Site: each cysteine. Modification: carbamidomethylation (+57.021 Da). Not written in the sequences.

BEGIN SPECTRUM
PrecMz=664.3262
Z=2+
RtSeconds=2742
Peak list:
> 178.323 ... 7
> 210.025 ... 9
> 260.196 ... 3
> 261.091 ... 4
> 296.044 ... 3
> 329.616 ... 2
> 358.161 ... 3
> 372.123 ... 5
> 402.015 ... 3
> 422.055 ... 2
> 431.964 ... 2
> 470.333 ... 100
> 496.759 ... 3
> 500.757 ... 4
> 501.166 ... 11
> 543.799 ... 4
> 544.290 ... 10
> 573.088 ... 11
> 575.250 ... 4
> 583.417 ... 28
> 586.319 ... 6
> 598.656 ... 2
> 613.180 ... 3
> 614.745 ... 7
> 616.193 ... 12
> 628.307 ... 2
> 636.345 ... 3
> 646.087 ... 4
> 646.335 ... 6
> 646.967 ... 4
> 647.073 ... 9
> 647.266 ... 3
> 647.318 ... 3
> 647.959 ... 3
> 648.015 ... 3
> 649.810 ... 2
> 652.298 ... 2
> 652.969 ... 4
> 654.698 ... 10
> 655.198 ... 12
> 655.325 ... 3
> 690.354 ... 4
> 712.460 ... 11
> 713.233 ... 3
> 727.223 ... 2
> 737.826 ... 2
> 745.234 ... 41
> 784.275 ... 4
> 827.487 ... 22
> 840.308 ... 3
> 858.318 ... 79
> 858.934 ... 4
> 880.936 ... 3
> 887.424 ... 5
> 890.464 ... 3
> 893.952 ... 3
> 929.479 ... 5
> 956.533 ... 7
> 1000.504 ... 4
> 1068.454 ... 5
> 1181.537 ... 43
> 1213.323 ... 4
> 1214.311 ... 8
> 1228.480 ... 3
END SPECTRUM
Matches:
1. (pyro)-QEMEDELPIIK 99%
Modified residues: cyclisation to pyroglutamate on the N-terminus
Formula: C58H94N12O21S
Error: +0.1 ppm
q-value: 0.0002
Assignments:
mz,ion
260.196,y_2
261.091,int. EM
358.161,int. DEL
372.123,b_3
470.333,y_4
501.166,b_4
544.290,y_9^2
583.417,y_5
616.193,b_5
655.325,precursor-H2O^2
712.460,y_6
727.223,b_6-H2O
745.234,b_6
827.487,y_7
840.308,b_7-H2O
858.318,b_7
956.533,y_8
1068.454,b_9
1181.537,b_10

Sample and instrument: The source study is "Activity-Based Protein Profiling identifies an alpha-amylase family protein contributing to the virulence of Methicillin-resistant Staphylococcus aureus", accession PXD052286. The sample derives from Staphylococcus aureus. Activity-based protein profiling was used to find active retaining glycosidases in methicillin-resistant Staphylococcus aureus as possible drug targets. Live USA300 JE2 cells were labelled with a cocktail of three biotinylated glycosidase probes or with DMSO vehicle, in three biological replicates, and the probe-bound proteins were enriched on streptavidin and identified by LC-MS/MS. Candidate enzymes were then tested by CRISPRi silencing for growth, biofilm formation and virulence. Conditions of this sample: strain: USA300 JE2; material: cells; medium: tryptic soy agar with 100 mM MgCl2; time: 24 h growth; extract: streptavidin enrichment of probe-labelled proteins. The digest was prepared with trypsin. MS instrument: LTQ Orbitrap | fragmentation: CID.